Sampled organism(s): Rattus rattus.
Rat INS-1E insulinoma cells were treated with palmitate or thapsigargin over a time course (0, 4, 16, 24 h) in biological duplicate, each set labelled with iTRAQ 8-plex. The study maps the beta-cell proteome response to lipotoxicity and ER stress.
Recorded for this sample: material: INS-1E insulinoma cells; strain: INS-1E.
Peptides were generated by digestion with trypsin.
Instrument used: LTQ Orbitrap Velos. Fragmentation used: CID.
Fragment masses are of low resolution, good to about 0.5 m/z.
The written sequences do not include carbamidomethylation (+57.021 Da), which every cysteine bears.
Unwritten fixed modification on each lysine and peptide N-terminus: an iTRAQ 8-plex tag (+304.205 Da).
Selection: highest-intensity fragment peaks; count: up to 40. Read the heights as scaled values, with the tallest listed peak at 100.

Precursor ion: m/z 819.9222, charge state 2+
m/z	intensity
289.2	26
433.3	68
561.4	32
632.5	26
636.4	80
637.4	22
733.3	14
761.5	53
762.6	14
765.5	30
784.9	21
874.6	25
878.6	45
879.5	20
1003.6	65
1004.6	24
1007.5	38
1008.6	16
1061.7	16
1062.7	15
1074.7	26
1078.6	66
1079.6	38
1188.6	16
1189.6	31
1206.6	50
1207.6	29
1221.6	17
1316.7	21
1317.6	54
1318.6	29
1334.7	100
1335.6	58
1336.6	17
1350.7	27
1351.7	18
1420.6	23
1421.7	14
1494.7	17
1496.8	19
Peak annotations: 289.2 y2 +NR, 636.4 y5 +AFE, 765.5 y6 +E, 878.6 y7 +L, 1007.5 y8 +E, 1078.6 y9 +A, 1206.6 y10 +Q, 433.3 b1 +Q, 561.4 b2 +Q, 632.5 b3 +A, 761.5 b4 +E, 874.6 b5 +L, 1003.6 b6 +E, 1074.7 b7 +A, 1221.6 b8 +F, 1350.7 b9 +E, 1188.6 y10-H2O, 637.4 y5 M+1, 762.6 b4 M+1, 879.5 y7 M+1, 1004.6 b6 M+1, 1008.6 y8 M+1, 1079.6 y9 M+1, 1207.6 y10 M+1, 1351.7 b9 M+1
Leading candidate: QQAELEAFENR
Est. probability: 99%
Modified residues: only the fixed ones
Theoretical neutral mass: 1637.8316 Da
Intensity explained: 66%
Bond coverage: 9 of 10
Neutral mass: 1637.830 Da